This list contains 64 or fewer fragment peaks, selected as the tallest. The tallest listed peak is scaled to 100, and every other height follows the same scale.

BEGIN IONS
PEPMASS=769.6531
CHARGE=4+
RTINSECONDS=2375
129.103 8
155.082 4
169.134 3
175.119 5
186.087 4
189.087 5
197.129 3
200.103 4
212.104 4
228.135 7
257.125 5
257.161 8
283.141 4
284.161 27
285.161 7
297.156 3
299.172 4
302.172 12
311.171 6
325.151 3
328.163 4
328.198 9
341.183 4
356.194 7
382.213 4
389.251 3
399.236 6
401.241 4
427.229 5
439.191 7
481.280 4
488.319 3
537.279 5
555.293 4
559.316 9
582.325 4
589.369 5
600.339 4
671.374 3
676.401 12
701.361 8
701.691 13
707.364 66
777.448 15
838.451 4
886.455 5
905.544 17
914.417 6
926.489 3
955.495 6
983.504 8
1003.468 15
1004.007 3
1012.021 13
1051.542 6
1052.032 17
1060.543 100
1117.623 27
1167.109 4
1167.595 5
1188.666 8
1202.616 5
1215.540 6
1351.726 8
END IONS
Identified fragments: 175.12 -> y1 | 389.25 -> y3 | 488.32 -> y4 | 589.37 -> y5 | 676.40 -> y6 | 777.45 -> y7 | 905.54 -> y8 | 1117.62 -> y10 | 559.32 -> y10(2+) | 1188.67 -> y11 | 1351.73 -> y12 | 1060.54 -> y19-H2O(2+) | 186.09 -> b3-NH3(2+) | 283.14 -> b5-NH3(2+) | 341.18 -> internal PDK | 401.24 -> internal STVL
Peptide call: [Carbamyl]-TSRPPWAVDPAFAERYAPDKTSTVLTR
Est. probability: 90%
Mods: carbamylation on the N-terminus | Chemical formula: C137H211N39O42 | Calculated monoisotopic mass: 3074.5574 Da | Matched intensity: 38% | Bonds covered: 10 of 26 | From protein: PDZ and LIM domain protein 7 (PDLIM7, Q9NR12) | Position in protein: 219-245 | Organism: Homo sapiens | Order not fixed by the main ion series: T1-R15, P18-D19, L25-T26

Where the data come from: Material from Homo sapiens was analysed. The technique used to fragment the peptides was HCD.